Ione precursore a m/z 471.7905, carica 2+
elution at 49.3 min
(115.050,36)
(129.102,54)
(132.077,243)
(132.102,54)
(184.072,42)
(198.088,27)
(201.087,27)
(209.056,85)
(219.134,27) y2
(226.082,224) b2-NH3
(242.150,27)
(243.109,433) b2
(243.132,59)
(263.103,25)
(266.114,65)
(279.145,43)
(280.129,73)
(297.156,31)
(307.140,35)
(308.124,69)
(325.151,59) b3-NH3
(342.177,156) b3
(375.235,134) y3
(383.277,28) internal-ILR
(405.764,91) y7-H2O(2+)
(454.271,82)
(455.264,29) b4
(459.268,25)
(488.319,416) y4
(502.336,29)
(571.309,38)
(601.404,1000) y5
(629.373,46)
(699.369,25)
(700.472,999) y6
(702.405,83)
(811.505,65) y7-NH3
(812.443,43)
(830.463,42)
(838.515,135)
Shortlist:
- NQVILRTV (very high)
Modified residues: none; Monoisotopic mass: 941.5658 Da; Error: +0.7 ppm; Explained intensity: 70%; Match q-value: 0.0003; From protein: Probable ATP-dependent RNA helicase DDX60-like (DDX60L, Q5H9U9); Observed mass: 941.566 Da

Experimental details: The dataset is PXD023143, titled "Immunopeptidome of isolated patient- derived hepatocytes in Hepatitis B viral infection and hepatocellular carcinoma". The sample material stems from Homo sapiens. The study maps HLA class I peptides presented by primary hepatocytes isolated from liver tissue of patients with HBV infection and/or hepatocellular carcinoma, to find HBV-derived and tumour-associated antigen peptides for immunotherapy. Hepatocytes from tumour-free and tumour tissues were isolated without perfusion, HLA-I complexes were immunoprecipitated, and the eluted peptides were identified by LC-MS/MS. Conditions of this sample: extract: HLA-I bound peptides (immunoprecipitation). The peptides went into the measurement without being digested by a protease. The instrument was Orbitrap Fusion Lumos, and the fragmentation method was HCD.